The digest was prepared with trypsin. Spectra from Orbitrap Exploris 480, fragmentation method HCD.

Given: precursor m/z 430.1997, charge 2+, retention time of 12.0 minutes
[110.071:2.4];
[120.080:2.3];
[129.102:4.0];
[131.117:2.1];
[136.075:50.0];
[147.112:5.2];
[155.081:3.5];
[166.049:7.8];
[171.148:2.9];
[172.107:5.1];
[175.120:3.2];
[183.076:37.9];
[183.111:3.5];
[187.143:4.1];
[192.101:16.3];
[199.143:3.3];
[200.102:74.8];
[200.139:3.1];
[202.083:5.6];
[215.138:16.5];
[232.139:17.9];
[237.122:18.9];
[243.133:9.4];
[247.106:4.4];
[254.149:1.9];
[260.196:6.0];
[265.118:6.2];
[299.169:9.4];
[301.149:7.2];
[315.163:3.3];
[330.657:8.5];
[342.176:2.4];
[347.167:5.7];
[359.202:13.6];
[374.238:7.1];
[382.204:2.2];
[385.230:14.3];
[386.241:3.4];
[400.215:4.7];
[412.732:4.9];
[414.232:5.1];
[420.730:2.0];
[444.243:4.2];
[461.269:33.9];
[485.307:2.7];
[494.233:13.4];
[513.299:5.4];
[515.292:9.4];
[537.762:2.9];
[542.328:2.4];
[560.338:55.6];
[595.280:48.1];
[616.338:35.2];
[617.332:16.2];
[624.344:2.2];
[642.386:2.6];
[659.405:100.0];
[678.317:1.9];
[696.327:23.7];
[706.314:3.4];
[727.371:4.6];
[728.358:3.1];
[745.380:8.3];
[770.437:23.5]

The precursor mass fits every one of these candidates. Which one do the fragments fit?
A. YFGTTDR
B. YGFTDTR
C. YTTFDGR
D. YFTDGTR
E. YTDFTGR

Best fit: C
Matches among the b and y ions: 2 for A, 2 for B, 7 for C, 2 for D and 5 for E.

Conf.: near certain
Peak identities:
120.080 immonium F
136.075 immonium Y
175.120 y1
232.139 y2
237.122 a2
247.106 b2-18
265.118 b2
347.167 y3
494.233 y4
595.280 y5
678.317 y6-18
696.327 y6